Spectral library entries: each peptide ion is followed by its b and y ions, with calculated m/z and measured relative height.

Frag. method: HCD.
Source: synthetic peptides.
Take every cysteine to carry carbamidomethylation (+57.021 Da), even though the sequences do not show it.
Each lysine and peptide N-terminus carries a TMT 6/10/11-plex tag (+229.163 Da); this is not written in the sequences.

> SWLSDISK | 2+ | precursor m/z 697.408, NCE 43
-----
(317.2022,1000) "b1"
(376.2757,400) "y1"
(463.3078,500) "y2"
(503.2816,610) "b2"
(576.3918,470) "y3"
(616.3656,250) "b3"
(691.4188,110) "y4"
(703.3976,100) "b4"
(778.4508,280) "y5"
(818.4246,710) "b5"
(891.5349,100) "y6"
(931.5087,60) "b6"
(1018.5406,30) "b7"
(1077.6141,40) "y7"
-----

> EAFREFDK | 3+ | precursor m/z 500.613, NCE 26
-----
(319.6892,70) "y3^2"
(359.2128,80) "b1"
(367.2133,320) "b4^2"
(376.2757,650) "y1"
(430.2499,130) "b2"
(431.7346,180) "b5^2"
(462.2610,40) "y5^2"
(491.3027,410) "y2"
(505.2689,80) "b6^2"
(562.7823,1000) "b7^2"
(571.3138,170) "y7^2"
(577.3184,120) "b3"
(638.3711,230) "y3"
(767.4137,260) "y4"
-----

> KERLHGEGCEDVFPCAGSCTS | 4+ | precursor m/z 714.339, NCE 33
-----
(106.0499,10) "y1"
(207.0975,70) "y2"
(367.1282,30) "y3"
(436.9311,10) "b7^3"
(509.2818,20) "b9^3"
(552.2960,50) "b10^3"
(561.8610,30) "b5^2"
(582.2188,10) "y6"
(590.6384,1000) "b11^3"
(623.6611,450) "b12^3"
(654.8931,30) "b7^2"
(672.6840,180) "b13^3"
(705.0349,20) "b14^3"
(758.3784,20) "b15^3"
(801.0646,10) "b17^3"
(827.9404,30) "b10^2"
(839.3022,90) "y8"
(885.4539,510) "b11^2"
(934.9881,300) "b12^2"
(1008.5223,300) "b13^2"
-----

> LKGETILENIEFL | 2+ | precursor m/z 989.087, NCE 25
-----
(132.1019,10) "y1"
(279.1703,50) "y2"
(343.2543,10) "b1"
(408.2129,10) "y3"
(550.8576,40) "b6^2"
(607.3997,80) "b7^2"
(635.3399,10) "y5"
(671.9210,140) "b8^2"
(700.5121,10) "b2"
(728.9424,450) "b9^2"
(785.4844,490) "b10^2"
(850.0057,1000) "b11^2"
(886.5762,20) "b4"
(923.5400,360) "b12^2"
(987.6239,10) "b5"
(1100.7080,40) "b6"
(1213.7920,30) "b7"
(1342.8346,30) "b8"
(1456.8776,20) "b9"
(1569.9617,10) "b10"
-----

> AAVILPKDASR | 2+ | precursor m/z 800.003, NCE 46
-----
(175.1190,390) "y1"
(262.1510,80) "y2"
(301.2073,670) "b1"
(333.1881,680) "y3"
(372.2444,1000) "b2"
(448.2150,80) "y4"
(471.3128,980) "b3"
(584.3969,540) "b4"
(697.4810,170) "b5"
(902.5257,250) "y6"
(1015.6097,90) "y7"
(1128.6938,100) "y8"
(1227.7622,40) "y9"
(1298.7993,90) "y10"
(1424.8877,50) "b10"
-----

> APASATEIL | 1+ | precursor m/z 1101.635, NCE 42
-----
(245.1860,20) "y2"
(301.2073,1000) "b1"
(398.2601,180) "b2"
(469.2972,240) "b3"
(556.3292,300) "b4"
(627.3663,140) "b5"
(728.4140,100) "b6"
(857.4566,60) "b7"
-----

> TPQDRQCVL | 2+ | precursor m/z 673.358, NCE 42
-----
(231.1703,220) "y2"
(331.2179,1000) "b1"
(414.2323,170) "b5^2"
(556.3292,290) "b3"
(558.2769,130) "b7^2"
(671.3562,470) "b4"
(675.3607,650) "y5"
(790.3876,80) "y6"
(918.4462,100) "y7"
(1015.4990,790) "y8"
-----

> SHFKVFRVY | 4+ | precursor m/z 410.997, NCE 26
-----
(182.0812,30) "y1"
(227.6342,200) "b2^2"
(281.1496,10) "y2"
(301.1684,100) "b3^2"
(317.2022,80) "b1"
(320.2007,330) "b4^3"
(342.1974,20) "y5^2"
(353.2235,100) "b5^3"
(396.5761,10) "y7^3"
(437.2507,40) "y3"
(442.2624,10) "y8^3"
(454.2611,740) "b2"
(479.7974,80) "b4^2"
(520.8264,1000) "y6^2"
(529.3316,20) "b5^2"
(584.3191,350) "y4"
(594.3605,730) "y7^2"
(683.3875,450) "y5"
-----

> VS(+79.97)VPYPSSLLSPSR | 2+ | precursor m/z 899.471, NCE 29
-----
(175.1190,60) "y1"
(329.2386,330) "b1"
(359.2037,110) "y3"
(446.2358,100) "y4"
(496.2370,190) "b2"
(559.3198,40) "y5"
(595.3054,210) "b3"
(846.4680,20) "y8"
(855.4215,130) "b5"
(943.5208,210) "y9"
(1203.6368,1000) "y11"
(1302.7052,280) "y12"
(1352.7064,20) "b10"
-----